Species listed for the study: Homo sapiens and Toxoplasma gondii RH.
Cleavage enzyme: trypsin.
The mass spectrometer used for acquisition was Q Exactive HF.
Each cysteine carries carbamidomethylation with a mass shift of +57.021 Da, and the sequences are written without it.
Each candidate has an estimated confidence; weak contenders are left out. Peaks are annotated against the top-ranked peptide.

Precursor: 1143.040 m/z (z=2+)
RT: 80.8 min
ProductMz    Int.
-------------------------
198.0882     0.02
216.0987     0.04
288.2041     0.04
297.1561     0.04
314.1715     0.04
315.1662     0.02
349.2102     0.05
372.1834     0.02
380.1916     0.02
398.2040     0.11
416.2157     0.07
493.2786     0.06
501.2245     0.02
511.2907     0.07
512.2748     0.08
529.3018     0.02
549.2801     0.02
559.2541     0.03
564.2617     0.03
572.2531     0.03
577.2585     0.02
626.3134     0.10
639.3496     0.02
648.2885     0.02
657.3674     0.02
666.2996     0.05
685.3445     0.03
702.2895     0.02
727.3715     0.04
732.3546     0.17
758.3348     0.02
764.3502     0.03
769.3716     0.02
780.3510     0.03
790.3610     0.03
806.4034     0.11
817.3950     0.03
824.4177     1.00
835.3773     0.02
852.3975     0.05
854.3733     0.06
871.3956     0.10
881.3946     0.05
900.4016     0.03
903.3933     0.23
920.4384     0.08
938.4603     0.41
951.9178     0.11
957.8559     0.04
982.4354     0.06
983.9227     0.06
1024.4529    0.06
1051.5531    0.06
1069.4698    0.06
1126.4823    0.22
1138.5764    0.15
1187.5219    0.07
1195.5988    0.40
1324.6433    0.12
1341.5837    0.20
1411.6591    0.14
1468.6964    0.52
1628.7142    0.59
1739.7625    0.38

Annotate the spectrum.
y3 349.2102, y4 512.2748, y5 626.3134, y6 727.3715, y7 824.4177, y8 938.4603, y9 1051.5531, y10 1138.5764, y11 1195.5988, y12 1324.6433, y13 1411.6591, y14 1468.6964, y15 1628.7142, b2 216.0987, b3 315.1662, b4 416.2157, b5 529.3018, b6 657.3674, b7 817.3950, y7-H2O 806.4034, y8-H2O 920.4384, y16-NH3 1739.7625, b2-H2O 198.0882, b3-H2O 297.1561, b4-H2O 398.2040, b5-H2O 511.2907, b6-H2O 639.3496

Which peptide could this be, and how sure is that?
NTVTLQCGSEGSLNPTNYTTK
Match probability: 99%
Competing matches: none close

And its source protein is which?
SAG-related sequence SRS15C (TGRH88_006880, A0A7J6KD60, Toxoplasma gondii), residues 257 to 277.

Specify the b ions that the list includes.
b2, b3, b4, b5, b6 and b7.

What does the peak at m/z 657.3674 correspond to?
mz=657.3674; ion=b6; description=the first 6 residues (NTVTLQ), charge 1+